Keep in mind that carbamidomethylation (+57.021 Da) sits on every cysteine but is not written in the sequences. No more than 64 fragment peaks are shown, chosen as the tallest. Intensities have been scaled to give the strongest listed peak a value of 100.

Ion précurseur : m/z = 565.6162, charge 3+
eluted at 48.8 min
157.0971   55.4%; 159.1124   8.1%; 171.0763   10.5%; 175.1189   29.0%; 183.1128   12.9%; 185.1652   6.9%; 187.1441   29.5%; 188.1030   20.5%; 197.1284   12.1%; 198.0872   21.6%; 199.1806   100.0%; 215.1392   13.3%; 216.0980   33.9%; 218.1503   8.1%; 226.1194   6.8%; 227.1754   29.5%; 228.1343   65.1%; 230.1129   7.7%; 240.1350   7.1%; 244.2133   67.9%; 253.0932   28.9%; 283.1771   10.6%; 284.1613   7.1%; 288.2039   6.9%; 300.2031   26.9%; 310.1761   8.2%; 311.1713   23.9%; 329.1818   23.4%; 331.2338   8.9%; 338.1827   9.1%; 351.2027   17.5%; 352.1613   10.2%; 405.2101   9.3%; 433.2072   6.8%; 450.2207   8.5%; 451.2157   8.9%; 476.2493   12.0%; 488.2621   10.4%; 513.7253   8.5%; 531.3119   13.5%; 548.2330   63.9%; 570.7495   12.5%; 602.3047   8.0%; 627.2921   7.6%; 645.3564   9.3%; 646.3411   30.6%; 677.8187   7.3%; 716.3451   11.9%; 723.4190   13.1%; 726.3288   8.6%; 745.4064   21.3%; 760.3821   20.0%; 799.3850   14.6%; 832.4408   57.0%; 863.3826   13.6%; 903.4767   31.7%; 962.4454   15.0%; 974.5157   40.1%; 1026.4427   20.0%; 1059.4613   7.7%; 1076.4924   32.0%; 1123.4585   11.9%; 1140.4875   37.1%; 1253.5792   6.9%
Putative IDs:
  ILNTINYM(ox)NNHGFK, almost certain
Chemical formula: C75H115N21O22S | Precursor mass error: +1.3 ppm | Share of listed intensity explained: 32% | Bonds covered: 10 of 13 | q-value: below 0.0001 | Organism: Entamoeba histolytica | Precursor neutral mass: 1693.827 Da
Peak labels: 351.2027 y3, 488.2621 y4, 602.3047 y5, 716.3451 y6, 863.3826 y7, 1026.4427 y8, 513.7253 y8^2, 1140.4875 y9, 570.7495 y9^2, 1253.5792 y10, 627.2921 y10^2, 677.8187 y11^2, 227.1754 b2, 799.3850 y7-CH4SO, 962.4454 y8-CH4SO, 1123.4585 y9-NH3, 726.3288 y12-NH3^2, 1076.4924 b9-NH3, 199.1806 a2, 311.1713 internal LNT-H2O, 329.1818 internal LNT
Probable second peptide in the scan: GVAASVDAELAK, charge 2, m/z 565.81; its peaks: 157.0971 b2, 218.1503 y2, 228.1343 b3, 331.2338 y3, 531.3119 y5, 646.3411 y6, 745.4064 y7, 832.4408 y8, 903.4767 y9, 974.5157 y10

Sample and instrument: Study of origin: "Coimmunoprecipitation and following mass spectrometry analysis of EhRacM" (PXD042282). Species: Entamoeba histolytica HM-1:IMSS. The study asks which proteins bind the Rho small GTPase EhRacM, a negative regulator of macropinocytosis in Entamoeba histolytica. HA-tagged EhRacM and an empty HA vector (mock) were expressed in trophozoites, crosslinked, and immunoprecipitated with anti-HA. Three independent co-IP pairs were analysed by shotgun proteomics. Conditions of this sample: strain: HM-1:IMSS; material: trophozoites; genotype: empty vector (pEhEx-HA mock); treatment: DSP crosslinking; medium: BIS medium; extract: anti-HA co-immunoprecipitation eluate. Protease used: trypsin. For these measurements the instrument was Orbitrap Fusion Lumos.